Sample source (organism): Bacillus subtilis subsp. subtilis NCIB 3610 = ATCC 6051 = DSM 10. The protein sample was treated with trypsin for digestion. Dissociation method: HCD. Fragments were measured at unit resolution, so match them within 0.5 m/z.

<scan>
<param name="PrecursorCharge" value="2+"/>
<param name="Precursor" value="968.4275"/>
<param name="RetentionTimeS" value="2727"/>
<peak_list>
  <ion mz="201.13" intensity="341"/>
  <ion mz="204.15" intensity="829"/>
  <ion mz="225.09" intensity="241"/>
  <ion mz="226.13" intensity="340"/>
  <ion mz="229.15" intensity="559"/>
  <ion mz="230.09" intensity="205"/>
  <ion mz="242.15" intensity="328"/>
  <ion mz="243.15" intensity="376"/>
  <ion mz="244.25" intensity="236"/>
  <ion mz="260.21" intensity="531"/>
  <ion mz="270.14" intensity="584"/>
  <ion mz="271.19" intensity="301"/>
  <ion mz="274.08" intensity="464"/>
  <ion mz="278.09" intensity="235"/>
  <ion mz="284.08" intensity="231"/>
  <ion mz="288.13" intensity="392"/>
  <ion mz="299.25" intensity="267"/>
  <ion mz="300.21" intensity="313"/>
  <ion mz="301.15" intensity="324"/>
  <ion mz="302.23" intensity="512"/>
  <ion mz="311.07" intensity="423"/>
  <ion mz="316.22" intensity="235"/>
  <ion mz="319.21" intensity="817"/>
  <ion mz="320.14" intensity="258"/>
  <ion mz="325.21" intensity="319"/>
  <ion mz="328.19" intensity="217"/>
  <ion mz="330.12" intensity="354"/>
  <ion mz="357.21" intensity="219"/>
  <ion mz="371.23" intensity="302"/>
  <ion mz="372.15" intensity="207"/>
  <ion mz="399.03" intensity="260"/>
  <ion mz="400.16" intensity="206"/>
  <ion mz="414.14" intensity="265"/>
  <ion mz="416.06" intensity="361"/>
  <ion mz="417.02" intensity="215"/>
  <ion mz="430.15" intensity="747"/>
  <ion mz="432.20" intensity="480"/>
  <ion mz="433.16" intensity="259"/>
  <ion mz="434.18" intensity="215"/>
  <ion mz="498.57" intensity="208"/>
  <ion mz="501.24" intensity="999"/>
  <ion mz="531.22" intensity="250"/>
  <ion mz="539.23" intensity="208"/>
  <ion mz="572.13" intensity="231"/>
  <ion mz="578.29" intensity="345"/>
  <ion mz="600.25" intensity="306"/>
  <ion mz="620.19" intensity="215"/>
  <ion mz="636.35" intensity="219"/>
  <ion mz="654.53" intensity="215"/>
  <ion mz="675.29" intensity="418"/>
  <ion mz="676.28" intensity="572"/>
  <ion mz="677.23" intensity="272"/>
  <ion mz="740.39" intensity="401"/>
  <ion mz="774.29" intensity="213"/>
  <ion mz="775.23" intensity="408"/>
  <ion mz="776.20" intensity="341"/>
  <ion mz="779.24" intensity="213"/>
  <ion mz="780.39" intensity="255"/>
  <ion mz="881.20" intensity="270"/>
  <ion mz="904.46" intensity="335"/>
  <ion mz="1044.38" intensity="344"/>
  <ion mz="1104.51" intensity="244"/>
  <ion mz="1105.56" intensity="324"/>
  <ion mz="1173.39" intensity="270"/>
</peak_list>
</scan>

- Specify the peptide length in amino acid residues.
  Its length is 16 residues.

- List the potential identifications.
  {"DWQAVYEYTSDSNVMK": "99%"}

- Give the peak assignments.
  501.24 b4 | 430.15 b3 | 260.21 y2-H2O | 302.23 b2 | 274.08 a2 | 578.29 y5 | 1044.38 y9 | 600.25 b5 | 1173.39 y10 | 780.39 y7 | 278.09 y2 | 284.08 b2-H2O